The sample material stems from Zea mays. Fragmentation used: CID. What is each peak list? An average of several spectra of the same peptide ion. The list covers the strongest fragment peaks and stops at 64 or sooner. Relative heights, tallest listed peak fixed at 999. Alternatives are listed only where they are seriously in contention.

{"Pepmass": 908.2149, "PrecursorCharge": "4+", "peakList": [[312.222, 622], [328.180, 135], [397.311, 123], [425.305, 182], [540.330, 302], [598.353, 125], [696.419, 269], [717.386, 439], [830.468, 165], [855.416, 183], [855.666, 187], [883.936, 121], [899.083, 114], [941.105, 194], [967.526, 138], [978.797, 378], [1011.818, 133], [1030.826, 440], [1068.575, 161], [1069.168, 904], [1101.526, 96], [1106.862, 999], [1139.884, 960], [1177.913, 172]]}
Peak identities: 717.386 -> y6, 830.468 -> y7 +L, 967.526 -> y8 +H, 1068.575 -> y9 +T, 941.105 -> y23^3, 978.797 -> y24^3 +I, 1011.818 -> y25^3 +V, 1030.826 -> y26^3 +G, 1069.168 -> y27^3 +D, 1106.862 -> y28^3 +L, 1139.884 -> y29^3 +V, 312.222 -> b3 +VLV, 425.305 -> b4 +L, 540.330 -> b5 +D, 696.419 -> b7 +GV, 397.311 -> a4, 328.180 -> VLD internal
Likeliest peptide: VLVLDGVIQVTERDEC[Carbamidomethyl]AYQEMITHLPLC[Carbamidomethyl]SIK - 90%
Formula: C158H261N41O50S3 | Monoisotopic mass: 3628.8303 Da | Order taken from the database: V1-L2, Q9-I22, P26-K31